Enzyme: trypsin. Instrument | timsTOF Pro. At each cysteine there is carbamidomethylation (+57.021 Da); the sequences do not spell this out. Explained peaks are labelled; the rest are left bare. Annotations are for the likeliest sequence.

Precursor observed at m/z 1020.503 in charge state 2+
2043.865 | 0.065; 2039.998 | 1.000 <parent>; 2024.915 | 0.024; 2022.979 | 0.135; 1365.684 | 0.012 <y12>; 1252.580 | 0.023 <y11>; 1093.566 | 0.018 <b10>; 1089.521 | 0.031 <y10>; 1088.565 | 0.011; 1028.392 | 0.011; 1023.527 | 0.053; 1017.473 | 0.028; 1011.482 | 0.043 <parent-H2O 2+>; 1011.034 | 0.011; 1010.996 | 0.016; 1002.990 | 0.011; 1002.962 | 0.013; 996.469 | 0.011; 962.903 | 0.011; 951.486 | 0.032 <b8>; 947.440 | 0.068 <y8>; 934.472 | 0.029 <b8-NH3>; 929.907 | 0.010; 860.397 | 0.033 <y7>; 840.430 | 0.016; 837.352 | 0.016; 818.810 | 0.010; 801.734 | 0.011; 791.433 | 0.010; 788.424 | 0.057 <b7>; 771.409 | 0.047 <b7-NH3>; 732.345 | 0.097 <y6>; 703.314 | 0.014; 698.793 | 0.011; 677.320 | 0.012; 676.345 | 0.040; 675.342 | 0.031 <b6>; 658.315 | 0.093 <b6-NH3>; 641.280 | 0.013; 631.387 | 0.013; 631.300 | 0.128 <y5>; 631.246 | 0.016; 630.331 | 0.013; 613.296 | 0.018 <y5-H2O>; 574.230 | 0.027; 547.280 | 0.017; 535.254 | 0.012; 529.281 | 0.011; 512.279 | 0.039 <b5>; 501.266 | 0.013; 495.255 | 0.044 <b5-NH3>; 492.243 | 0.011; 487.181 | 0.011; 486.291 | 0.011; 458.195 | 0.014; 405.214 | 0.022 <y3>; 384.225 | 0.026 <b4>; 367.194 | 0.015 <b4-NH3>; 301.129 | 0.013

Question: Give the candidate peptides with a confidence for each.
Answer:
* QAALQYLYAASQTPETER, 99%

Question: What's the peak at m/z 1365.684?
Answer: m/z 1365.684: y12, the last 12 residues (LYAASQTPETER), charge 1+.

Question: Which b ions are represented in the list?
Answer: b4, b5, b6, b7, b8 and b10.